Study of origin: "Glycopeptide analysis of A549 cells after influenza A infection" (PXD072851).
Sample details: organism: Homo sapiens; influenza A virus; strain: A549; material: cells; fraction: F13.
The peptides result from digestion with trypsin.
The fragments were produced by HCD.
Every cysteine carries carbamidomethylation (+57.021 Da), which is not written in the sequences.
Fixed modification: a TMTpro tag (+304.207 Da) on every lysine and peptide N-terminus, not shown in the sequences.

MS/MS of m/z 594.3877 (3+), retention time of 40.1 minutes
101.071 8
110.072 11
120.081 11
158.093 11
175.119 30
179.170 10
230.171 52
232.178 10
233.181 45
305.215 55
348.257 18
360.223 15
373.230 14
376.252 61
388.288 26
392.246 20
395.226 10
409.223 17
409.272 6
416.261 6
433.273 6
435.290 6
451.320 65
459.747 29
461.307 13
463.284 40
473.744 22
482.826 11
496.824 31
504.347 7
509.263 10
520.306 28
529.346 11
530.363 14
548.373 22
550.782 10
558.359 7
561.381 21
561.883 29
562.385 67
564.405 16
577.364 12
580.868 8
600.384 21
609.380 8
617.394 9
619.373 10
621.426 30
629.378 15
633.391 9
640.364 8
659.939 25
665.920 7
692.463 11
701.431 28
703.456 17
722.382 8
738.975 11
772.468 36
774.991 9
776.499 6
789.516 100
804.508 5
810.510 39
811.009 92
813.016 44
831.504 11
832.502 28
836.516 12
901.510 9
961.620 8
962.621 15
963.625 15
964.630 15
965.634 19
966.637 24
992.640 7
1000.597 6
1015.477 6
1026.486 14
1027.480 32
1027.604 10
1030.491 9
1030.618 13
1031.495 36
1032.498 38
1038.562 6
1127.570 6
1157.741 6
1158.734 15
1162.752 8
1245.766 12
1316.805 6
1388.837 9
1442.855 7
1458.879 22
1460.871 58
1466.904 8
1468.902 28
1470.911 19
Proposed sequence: ASPKPAGLK
Match confidence: 99%
Next best: nothing close
Formula: C63[13C]21H144N14[15N]6O20
Cleavages seen: 7 of 8
Protein match: Microtubule-associated protein 1B (MAP1B, P46821)
Taxon: Homo sapiens
Precursor neutral mass: 1780.141 Da
Assigned peaks: 451.32 y1 | 564.41 y2 | 621.43 y3 | 692.46 y4 | 789.52 y5 | 659.94 y7^2+ | 703.46 y8^2+ | 376.25 b1 | 463.28 b2 | 992.64 b4 | 496.82 b4^2+ | 580.87 b6^2+ | 609.38 b7^2+ | 665.92 b8^2+ | 348.26 a1 | 435.29 a2 | 617.39 int SPK | 305.22 cleaved tag